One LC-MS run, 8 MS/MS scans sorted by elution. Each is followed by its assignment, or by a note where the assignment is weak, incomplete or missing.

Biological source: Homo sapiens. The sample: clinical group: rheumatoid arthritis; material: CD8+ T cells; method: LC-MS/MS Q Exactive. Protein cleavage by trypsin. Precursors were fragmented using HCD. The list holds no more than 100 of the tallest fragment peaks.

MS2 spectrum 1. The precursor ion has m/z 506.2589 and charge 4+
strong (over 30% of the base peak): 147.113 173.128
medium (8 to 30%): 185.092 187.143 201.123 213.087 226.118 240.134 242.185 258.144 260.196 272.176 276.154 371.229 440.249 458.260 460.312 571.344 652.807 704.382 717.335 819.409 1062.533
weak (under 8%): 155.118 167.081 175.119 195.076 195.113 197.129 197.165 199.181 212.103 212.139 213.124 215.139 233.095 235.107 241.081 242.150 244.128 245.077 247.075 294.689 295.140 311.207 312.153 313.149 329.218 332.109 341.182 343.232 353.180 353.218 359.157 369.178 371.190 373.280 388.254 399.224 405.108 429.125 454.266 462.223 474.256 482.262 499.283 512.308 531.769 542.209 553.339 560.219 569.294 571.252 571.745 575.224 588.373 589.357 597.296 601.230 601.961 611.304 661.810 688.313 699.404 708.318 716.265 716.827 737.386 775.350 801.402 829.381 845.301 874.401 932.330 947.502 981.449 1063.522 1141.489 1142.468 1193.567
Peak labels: y1 (147.113), a2 (173.128), y3++ (187.143), b2 (201.123), internal KE-H2O (240.134), internal LQ (242.150), y2-H2O (242.185), internal DK (244.128), internal DE (245.077), internal MD (247.075), internal KE (258.144), y2 (260.196), b3-H2O (311.207), b3 (329.218), internal DES (332.109), internal ELQ-H2O (353.180), internal LKE-H2O (353.218), internal DKD (359.157), internal ELQ (371.190), internal LKE (371.229), y3 (373.280), b4-H2O (440.249), b4 (458.260), y4 (460.312), y8++ (474.256), internal KELQ (499.283), y9++ (531.769), b5-H2O (553.339), b5 (571.344), y5 (589.357), y11-H2O++ (652.807), y11++ (661.810), b6 (699.404), y6 (704.382), b12-NH3++ (708.318), b12++ (716.827), b12++ isotope (717.335), y7-H2O (801.402), y7 (819.409), y8 (947.502), y9 (1062.533), y10 (1193.567)
ID: SLKELQEMDKDDESLIK at M+1 (prob. 0.90)
Species: Homo sapiens | Residues the ladder does not order: S1-L2

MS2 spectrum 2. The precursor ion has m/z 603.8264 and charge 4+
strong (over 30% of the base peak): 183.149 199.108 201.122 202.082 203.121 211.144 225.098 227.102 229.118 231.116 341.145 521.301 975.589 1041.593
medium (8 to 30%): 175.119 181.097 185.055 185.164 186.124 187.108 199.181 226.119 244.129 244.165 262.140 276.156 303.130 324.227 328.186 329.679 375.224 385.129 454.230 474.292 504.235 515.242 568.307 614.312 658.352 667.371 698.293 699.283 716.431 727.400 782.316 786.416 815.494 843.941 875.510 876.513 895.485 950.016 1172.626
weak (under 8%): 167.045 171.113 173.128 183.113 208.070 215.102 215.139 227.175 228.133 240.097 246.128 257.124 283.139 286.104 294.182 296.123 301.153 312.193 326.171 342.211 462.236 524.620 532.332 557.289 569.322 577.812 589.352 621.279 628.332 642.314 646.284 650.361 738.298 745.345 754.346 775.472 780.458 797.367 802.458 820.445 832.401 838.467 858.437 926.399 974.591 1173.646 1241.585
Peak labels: b2-NH3 (185.055), b2 (202.082), y2-H2O (244.129), y2 (262.140), b3-NH3 (286.104), internal TPI-H2O (294.182), internal DGK (301.153), b3 (303.130), internal TPI (312.193), internal PIL (324.227), internal PEV (326.171), internal LVD (328.186), internal VNK (342.211), y3 (375.224), y4 (474.292), y9++ (521.301), y14+++ (524.620), internal PEVNK (568.307), y10-H2O++ (577.812), y6 (716.431), y7 (815.494), y15++ (843.941), y17++ (950.016), y9 (1041.593), y10 (1172.626)
ID: SNTPILVDGKDVMPEVNKVLDK at M+1 (prob. 0.90)
Species: Homo sapiens | Residues the ladder does not order: S1-N2, P4-I5, L6-V7, G9-V12, P14-E15, N17-K18, D21-K22

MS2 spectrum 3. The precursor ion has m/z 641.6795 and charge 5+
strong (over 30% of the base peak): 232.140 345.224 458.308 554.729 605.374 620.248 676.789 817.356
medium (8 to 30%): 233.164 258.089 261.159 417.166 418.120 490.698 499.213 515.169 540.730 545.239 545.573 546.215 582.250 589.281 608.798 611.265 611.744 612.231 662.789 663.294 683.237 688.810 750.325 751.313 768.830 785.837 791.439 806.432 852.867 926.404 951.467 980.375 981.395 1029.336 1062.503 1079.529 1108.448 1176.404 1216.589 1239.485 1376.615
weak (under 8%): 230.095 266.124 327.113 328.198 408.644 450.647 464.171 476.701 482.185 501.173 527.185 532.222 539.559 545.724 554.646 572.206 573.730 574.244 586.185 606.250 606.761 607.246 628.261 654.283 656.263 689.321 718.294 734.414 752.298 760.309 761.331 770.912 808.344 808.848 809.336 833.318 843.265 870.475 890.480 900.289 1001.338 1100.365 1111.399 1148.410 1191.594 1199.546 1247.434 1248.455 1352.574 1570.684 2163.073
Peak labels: internal PC[+57.0215]-CO (230.095), y2 (232.140), internal LF-CO (233.164), internal PC[+57.0215] (258.089), internal LF (261.159), internal HQ (266.124), y3-NH3 (328.198), y3 (345.224), b6++ (417.166), internal PC[+57.0215]C[+57.0215] (418.120), y4 (458.308), b7-NH3++ (482.185), b7++ (490.698), y13+++ (545.239), y13+++ isotope (545.573), b8-H2O++ (545.724), b8-NH3++ (546.215), b8++ (554.729), internal C[+57.0215]C[+57.0215]HQ (586.185), y5 (605.374), y10++ (608.798), b9++ (620.248), b10++ (676.789), internal PC[+57.0215]C[+57.0215]HQ (683.237), y11++ (688.810), b5 (718.294), y6 (734.414), b11++ (750.325), y12-NH3++ (760.309), y12++ (768.830), b12++ (785.837), y7 (791.439), y13-H2O++ (808.344), y13-NH3++ (808.848), y13++ (817.356), b6 (833.318), internal PC[+57.0215]C[+57.0215]HQC[+57.0215] (843.265), y14++ (852.867), y15++ (926.404), y8 (951.467), y9-NH3 (1062.503), y9 (1079.529), b8 (1108.448), y10-NH3 (1199.546), y10 (1216.589), b9 (1239.485), b10 (1352.574), y11 (1376.615), b12 (1570.684)
ID: KYC[+57.0215]EHDFQMLFAPC[+57.0215]C[+57.0215]HQC[+57.0215]GEFIIGR at M+1 (prob. 0.90)
Species: Homo sapiens | Residues the ladder does not order: K1-H5, G24-R25

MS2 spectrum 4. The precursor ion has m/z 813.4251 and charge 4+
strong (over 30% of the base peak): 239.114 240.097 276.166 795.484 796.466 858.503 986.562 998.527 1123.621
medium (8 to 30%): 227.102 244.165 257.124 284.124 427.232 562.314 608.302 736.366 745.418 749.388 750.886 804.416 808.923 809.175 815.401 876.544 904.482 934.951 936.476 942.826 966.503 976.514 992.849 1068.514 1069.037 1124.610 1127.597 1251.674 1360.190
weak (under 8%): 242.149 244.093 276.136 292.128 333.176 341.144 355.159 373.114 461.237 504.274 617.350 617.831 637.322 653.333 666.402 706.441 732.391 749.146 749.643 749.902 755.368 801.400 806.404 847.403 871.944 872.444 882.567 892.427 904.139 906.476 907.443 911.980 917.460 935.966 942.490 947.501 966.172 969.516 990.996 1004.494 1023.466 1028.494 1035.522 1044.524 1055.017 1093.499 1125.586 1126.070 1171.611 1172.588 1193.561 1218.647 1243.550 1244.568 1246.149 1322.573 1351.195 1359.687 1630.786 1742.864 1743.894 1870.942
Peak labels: b2-H2O (239.114), b2-NH3 (240.097), internal IQ (242.149), internal NE (244.093), b2 (257.124), y2 (276.166), internal PAD (284.124), internal PADA (355.159), y4 (504.274), y9++ (562.314), y10-NH3++ (617.831), y6 (745.418), y27++++ (749.146), b21+++ (755.368), y13++ (804.416), precursor-NH3++++ (808.923), precursor-NH3++++ isotope (809.175), y7 (858.503), b9-NH3 (892.427), y24+++ (904.139), b18-NH3++ (934.951), y25+++ (942.490), y25+++ isotope (942.826), y26+++ (966.172), y26+++ isotope (966.503), y8 (986.562), b19-H2O++ (990.996), y27+++ (998.527), b20-H2O++ (1055.017), y9 (1123.621), y10 (1251.674)
ID: QQPADAAARPGVHETLNEIQHQLQLLDTR at M+1 (prob. 0.80); else QQPADAAARPGVHETLN[+0.9840]EIQHQLQLLDTR (prob. 0.10)
Species: Homo sapiens
Another precursor seems to contribute: GEAENNIHDLVSEYQQFQDAK/3 at m/z 812.37, with y3 (333.176), y4 (461.237), y5 (608.302), y10 (1243.550)

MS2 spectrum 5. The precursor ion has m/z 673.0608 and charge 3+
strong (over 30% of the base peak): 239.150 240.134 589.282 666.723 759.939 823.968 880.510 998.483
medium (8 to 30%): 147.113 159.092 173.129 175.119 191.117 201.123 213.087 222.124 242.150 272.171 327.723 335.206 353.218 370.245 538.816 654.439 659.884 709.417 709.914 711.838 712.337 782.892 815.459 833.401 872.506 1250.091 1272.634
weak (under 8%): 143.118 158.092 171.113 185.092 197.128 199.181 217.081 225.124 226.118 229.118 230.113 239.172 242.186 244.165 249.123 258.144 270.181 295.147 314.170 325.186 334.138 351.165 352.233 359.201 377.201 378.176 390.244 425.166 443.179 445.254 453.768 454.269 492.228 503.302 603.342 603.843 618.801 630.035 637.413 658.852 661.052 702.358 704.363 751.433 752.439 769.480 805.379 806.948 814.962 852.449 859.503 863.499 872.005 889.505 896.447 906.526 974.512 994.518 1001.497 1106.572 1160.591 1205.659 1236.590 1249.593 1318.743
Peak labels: internal AV-CO (143.118), y1-NH3 (158.092), internal AV (171.113), internal TV-CO (173.129), y1 (175.119), internal TV (201.123), internal DL (229.118), internal QT (230.113), b2-H2O (239.150), b2-NH3 (240.134), internal LQ (242.150), internal KL (242.186), y2 (272.171), internal LEA (314.170), y5++ (327.723), b3-H2O (352.233), b3-NH3 (353.218), b3 (370.245), y7-NH3++ (445.254), y7++ (453.768), y7++ isotope (454.269), y8++ (503.302), y9++ (538.816), y10++ (603.342), y10++ isotope (603.843), y5-NH3 (637.413), y5 (654.439), y11++ (659.884), precursor-H2O+++ (666.723), y12++ (709.417), y12++ isotope (709.914), y13-NH3++ (751.433), y6-NH3 (752.439), y13++ (759.939), y14-H2O++ (814.962), y14-NH3++ (815.459), y14++ (823.968), y15-NH3++ (872.005), y15-NH3++ isotope (872.506), y15++ (880.510), y7-NH3 (889.505), y7 (906.526), y10 (1205.659), y11 (1318.743)
ID: QKLQTVLEAVHDLLRPR at M+1 (prob. 0.90)
Species: Homo sapiens | Residues the ladder does not order: Q1-K2, H11-D12, L13-R15

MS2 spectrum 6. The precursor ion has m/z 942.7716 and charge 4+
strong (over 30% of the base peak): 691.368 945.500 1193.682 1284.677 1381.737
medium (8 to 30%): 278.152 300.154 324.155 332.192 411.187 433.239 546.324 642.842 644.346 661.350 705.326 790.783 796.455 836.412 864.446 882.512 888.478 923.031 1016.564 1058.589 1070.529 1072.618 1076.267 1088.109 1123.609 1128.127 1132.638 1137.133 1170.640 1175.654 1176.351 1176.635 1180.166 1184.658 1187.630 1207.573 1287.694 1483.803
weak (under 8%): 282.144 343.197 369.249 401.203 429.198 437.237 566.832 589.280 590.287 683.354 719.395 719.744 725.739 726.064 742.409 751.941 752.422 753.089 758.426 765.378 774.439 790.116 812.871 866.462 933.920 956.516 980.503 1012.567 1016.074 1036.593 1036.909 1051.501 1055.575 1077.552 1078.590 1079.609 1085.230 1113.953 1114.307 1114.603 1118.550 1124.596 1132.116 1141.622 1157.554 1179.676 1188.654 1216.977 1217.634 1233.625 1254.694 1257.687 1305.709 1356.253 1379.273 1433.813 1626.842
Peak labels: b3-H2O (282.144), b3 (300.154), internal PPE (324.155), y3 (332.192), internal LTQ (343.197), a4 (401.203), b4-H2O (411.187), b4 (429.198), y4 (433.239), internal LPPE (437.237), y5 (546.324), y12++ (642.842), y6 (661.350), y13++ (691.368), b20+++ (758.426), y7 (774.439), b8-H2O (866.462), y8 (888.478), y9 (945.500), b9 (1012.567), y10 (1058.589), b19-H2O++ (1078.590), b10-H2O (1123.609), b10-NH3 (1124.596), b20-H2O++ (1128.127), y21++ (1132.116), b20++ (1137.133), b10 (1141.622), y32+++ (1175.654), y22-H2O++ (1179.676), y22-NH3++ (1180.166), b21-H2O++ (1184.658), y11 (1187.630), y22++ (1188.654), b21++ (1193.682), b11 (1254.694), y12 (1284.677), y13 (1381.737)
ID: EIGELTQLKELHIQGNRLTVLPPELGNLDLTGQK at M+1 (prob. 0.90)
Species: Homo sapiens | Residues the ladder does not order: E1-I2, L5-K9, Q14-V20, G32-K34

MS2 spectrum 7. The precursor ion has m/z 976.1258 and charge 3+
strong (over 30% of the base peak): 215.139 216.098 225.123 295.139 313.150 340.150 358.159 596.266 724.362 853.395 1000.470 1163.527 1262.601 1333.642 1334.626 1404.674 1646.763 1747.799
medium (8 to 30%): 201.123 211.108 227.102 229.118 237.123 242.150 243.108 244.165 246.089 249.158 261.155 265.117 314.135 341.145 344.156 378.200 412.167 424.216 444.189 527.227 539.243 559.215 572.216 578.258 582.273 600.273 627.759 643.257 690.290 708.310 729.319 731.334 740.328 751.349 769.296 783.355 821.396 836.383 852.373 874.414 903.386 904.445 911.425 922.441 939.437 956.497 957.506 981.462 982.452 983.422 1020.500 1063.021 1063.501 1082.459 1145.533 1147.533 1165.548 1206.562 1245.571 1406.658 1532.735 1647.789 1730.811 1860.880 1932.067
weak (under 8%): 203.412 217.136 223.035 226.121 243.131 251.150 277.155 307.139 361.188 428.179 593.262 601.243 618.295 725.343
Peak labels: internal LD-CO (201.123), a2 (215.139), internal TN (216.098), b2-H2O (225.123), internal LD (229.118), internal TY-CO (237.123), internal AAV (242.150), internal NQ (243.108), b2 (243.131), internal NM (246.089), internal YI-CO (249.158), y2 (261.155), internal TY (265.117), internal YI (277.155), internal PTN-H2O (295.139), internal PTN (313.150), internal DPT (314.135), b3-H2O (340.150), internal TNQ (344.156), b3 (358.159), internal TYI (378.200), y3 (424.216), internal DPTN (428.179), internal PTNM (444.189), y4 (539.243), y5-H2O (578.258), y9++ (582.273), y5 (596.266), y6 (724.362), y7-NH3 (836.383), y7 (853.395), y15++ (874.414), y16-NH3++ (922.441), y8-H2O (982.452), y8 (1000.470), y18++ (1063.021), y9-H2O (1145.533), y9 (1163.527), b20++ (1165.548), y10-NH3 (1245.571), y10 (1262.601), y11 (1333.642), y12 (1404.674), y13 (1532.735), y14 (1646.763), y15-NH3 (1730.811), y15 (1747.799), y16 (1860.880)
ID: ELDPTNMTYITNQAAVYFEKGDYNK at M+1 (prob. 0.90)
Species: Homo sapiens | Residues the ladder does not order: E1-L2, P4-M7, T8-Y9, N24-K25

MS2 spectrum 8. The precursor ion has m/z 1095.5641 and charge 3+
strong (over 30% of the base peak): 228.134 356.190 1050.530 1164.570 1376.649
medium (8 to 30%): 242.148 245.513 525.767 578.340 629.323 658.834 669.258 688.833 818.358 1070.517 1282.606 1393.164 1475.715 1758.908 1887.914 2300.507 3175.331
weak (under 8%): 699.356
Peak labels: b2 (228.134), internal IQ (242.148), b3 (356.190), y9++ (525.767), y5 (578.340), y12++ (688.833), y9 (1050.530), y10 (1164.570), y12 (1376.649), y13 (1475.715), y16 (1758.908)
ID: NIQVDEANLLTWQGLIVPDNPPYDKGAFR at M+1 (prob. 0.90)
Species: Homo sapiens | Residues the ladder does not order: N1-I2, V4-Q13, G14-I16, P18-D19, P21-D24, K25-R29